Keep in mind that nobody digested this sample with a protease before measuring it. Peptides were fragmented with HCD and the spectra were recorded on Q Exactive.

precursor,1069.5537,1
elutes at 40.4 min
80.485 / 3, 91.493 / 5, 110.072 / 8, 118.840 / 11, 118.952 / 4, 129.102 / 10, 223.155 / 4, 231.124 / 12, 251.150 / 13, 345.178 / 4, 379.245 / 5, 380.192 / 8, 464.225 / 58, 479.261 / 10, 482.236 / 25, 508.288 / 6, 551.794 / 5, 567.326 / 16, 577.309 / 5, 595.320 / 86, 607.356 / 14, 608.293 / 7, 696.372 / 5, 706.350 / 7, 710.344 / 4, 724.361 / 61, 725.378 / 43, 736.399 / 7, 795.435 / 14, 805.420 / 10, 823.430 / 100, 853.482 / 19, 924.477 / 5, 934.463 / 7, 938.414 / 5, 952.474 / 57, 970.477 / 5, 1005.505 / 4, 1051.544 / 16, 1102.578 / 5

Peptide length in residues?
Its length is 9 residues.

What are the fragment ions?
y_6 at 725.378, y_7 +K at 853.482, b_3 +SEK at 345.178, b_4 +H at 482.236, b_5 +I at 595.320, b_6 +E at 724.361, b_7 +V at 823.430, b_8 +E at 952.474, b_4-18 at 464.225, b_5-18 at 577.309, b_6-18 at 706.350, b_7-18 at 805.420, b_8-18 at 934.463, a_5 at 567.326, a_6 at 696.372, a_7 at 795.435, a_8 at 924.477, precursor-18 at 1051.544, internal HI-28 at 223.155, internal HI at 251.150, internal KHI at 379.245, internal HIE at 380.192, internal HIEV at 479.261, internal EKHI at 508.288, Imm-H at 110.072

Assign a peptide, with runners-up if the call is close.
1. SEKHIEVEV (0.99)

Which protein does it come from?
Nucleolar protein 11 (NOL11, Q9H8H0), residues 409 to 417.

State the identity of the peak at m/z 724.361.
The signal at m/z 724.361 corresponds to b_6, namely the first 6 residues (SEKHIE), charge 1+.

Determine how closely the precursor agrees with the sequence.
Theoretical m/z 1069.5524; mass error +1.2 ppm.